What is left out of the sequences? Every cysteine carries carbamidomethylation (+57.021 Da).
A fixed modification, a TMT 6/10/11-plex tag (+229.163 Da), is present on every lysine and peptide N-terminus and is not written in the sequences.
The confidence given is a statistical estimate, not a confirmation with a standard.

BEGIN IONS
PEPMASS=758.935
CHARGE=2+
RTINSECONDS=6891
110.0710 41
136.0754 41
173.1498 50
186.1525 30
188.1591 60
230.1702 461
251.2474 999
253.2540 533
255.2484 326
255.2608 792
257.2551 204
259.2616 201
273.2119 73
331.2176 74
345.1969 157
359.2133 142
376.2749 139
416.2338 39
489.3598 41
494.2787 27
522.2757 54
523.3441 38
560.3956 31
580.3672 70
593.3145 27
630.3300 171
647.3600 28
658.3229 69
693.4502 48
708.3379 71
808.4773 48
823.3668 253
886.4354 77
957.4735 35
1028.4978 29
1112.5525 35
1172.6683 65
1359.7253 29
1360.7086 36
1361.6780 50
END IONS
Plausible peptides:
1) DPSEVEAALK	0.90
Mods: only the fixed ones; Chemical formula: C61[13C]8H115N13[15N]2O22; Monoisotopic mass: 1515.8550 Da; Bond coverage: 6 of 9; Source protein: Nucleolin (MGAL_10B047439, A0A8B6EPX2); Organism: Mytilus galloprovincialis; Measured neutral mass: 1515.855 Da; Residues whose order the peaks leave open: P2-E4, V5-E6
Interpreted peaks: {"376.2749": "y1", "489.3598": "y2", "560.3956": "y3", "1172.6683": "y9", "345.1969": "b1", "658.3229": "b4", "886.4354": "b6", "957.4735": "b7", "1028.4978": "b8", "630.3300": "a4", "230.1702": "intact tag"}

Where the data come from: Sample origin: Mytilus galloprovincialis. Experimental condition: run type: fraction series; material: hemocytes; tmt mix: 5 control and 5 Vibrio splendidus infected pools; fraction: high pH fraction 3. Digestion: trypsin. MS/MS acquired on LTQ Orbitrap Elite.